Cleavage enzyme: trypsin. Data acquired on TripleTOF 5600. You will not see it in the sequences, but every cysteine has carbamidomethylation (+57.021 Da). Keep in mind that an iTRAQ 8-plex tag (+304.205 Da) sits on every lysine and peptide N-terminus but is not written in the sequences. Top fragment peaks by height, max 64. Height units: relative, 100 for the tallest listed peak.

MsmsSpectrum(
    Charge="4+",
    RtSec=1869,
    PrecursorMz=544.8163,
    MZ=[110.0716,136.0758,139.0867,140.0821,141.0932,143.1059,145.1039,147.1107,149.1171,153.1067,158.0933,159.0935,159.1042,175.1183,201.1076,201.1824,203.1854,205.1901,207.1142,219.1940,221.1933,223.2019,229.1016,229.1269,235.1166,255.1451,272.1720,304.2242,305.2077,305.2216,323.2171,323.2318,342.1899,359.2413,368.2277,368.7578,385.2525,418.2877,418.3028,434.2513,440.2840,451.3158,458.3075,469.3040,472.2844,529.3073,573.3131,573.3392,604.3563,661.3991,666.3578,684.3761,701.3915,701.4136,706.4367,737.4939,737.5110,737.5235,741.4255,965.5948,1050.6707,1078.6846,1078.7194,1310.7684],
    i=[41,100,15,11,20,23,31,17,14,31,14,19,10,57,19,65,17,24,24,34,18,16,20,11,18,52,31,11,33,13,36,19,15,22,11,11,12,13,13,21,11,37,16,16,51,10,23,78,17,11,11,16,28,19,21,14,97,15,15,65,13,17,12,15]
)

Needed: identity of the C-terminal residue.
Arginine, i.e. R.

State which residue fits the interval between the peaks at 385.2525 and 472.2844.
gap=87.0319; residue=serine (S); residue mass=87.0320

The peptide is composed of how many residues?
It has 13 residues.

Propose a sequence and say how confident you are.
- KPMLYSFQTSLPR (confident)

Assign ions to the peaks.
136.0758  imm(Y)
158.0933  y1-NH3
175.1183  y1
229.1016  internal PM
255.1451  y2-NH3
272.1720  y2
342.1899  y6-H2O++
368.2277  y3-NH3
385.2525  y3
472.2844  y4
573.3392  y5
684.3761  y6-NH3
701.3915  y6
737.5110  b1
965.5948  b3
1078.6846  b4
1310.7684  b6-H2O

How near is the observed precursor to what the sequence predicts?
From the calculated m/z, 544.8157, an error of +1.2 ppm follows.

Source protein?
Carnitine palmitoyltransferase 1A (A0ABI8ASE5), residues 243 to 255 (not unique: other genes encoding it, 6).

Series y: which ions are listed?
y1, y2, y3, y4, y5 and y6.

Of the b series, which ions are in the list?
b1, b3 and b4.